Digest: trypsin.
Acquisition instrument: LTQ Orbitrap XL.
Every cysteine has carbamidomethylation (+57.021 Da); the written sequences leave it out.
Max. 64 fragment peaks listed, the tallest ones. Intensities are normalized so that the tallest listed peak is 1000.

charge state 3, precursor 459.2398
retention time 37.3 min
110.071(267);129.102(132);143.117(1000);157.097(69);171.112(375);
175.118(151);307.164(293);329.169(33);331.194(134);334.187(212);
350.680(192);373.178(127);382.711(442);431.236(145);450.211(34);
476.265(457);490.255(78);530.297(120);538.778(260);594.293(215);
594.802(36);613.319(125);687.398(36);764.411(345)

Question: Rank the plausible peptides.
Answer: AVEPTNPHVQQR (confidence 99%)

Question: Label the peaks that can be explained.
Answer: {"175.12": "y1 +R", "431.24": "y3 +QQ", "530.30": "y4 +V", "334.19": "y5++ +H", "764.41": "y6 +P", "382.71": "y6++", "490.26": "y8++ +TN", "538.78": "y9++ +P", "171.11": "b2 +AV", "594.80": "y10-NH3++", "594.29": "b6-H2O", "143.12": "a2", "450.21": "int. TNPH", "110.07": "H immonium"}

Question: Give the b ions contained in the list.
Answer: b2.